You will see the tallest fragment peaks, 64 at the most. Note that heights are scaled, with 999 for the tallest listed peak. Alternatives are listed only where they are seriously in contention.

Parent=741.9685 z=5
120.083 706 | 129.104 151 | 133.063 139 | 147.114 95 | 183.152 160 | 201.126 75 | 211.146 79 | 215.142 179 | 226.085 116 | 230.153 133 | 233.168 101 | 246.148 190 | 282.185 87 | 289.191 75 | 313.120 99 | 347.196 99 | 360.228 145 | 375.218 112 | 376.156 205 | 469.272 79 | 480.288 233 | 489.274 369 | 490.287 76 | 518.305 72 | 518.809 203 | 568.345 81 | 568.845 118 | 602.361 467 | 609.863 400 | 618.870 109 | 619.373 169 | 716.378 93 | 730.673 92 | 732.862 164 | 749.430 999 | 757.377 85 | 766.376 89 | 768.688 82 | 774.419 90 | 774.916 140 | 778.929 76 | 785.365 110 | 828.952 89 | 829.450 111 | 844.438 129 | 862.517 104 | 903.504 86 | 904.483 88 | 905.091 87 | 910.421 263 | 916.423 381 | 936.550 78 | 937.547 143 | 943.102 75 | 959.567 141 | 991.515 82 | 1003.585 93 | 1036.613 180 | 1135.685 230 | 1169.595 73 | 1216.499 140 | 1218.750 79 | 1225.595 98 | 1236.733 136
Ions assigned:
- 120.08: imm F
- 129.10: y1-H2O
- 147.11: y1
- 183.15: internal LP-CO
- 201.13: y2-NH3
- 211.15: internal LP
- 226.09: b2-H2O
- 289.19: y3
- 313.12: b3-H2O
- 360.23: y4
- 375.22: y7 2+
- 376.16: internal PYD
- 480.29: y9 2+
- 489.27: y5
- 602.36: y6
- 749.43: y7
- 757.38: b15-H2O 2+
- 766.38: b15 2+
- 862.52: y8
- 916.42: b25 3+
- 959.57: y9
- 1216.50: b12-NH3
Possible sequences:
#1 ENSLDTGSKEDGGKLPEFDHNTPYDPLFIEAAAK (confidence 0.90)
Mods: none; Theoretical neutral mass: 3704.7482 Da; Cleavages seen: 9 of 33; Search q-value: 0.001; Protein match: Foldase protein PrsA (prsA, A0AAW9K647); Taxon: Carnobacterium maltaromaticum; Residues whose order the peaks leave open: E1-L15, P16-D25

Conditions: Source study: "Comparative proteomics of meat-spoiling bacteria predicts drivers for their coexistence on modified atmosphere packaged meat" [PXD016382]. Experimental condition: material: bacterial cells; medium: meat simulation medium; time: exponential growth phase. Cleavage enzyme: trypsin. How were the spectra acquired? On Q Exactive HF-X, using HCD.